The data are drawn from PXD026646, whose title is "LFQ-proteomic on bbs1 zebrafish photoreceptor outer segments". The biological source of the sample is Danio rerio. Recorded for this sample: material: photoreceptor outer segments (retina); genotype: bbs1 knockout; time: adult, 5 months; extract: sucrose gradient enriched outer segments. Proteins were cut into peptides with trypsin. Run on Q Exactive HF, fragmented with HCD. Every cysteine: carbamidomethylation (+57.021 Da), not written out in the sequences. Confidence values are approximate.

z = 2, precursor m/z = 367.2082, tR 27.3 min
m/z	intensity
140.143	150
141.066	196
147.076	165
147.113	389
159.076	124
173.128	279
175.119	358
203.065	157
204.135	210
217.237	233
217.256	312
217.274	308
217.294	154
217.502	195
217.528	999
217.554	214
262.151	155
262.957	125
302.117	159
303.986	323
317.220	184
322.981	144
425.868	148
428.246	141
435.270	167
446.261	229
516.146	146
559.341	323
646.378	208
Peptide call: SSIEIGK [99%]
Formula: C31H56N8O12
Calculated mass: 732.4018 Da
Mass error: +0.1 ppm
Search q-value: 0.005
Protein match: Metadherin a (mtdha, A0A2R8QJH1)
Precursor neutral mass: 732.402 Da
Residues whose order the peaks leave open: none
Peaks accounted for: y1 = 147.11; y5 = 559.34; y4 = 446.26; y2 = 204.14; y6 = 646.38; y3 = 317.22; a2 = 147.08; y4-H2O = 428.25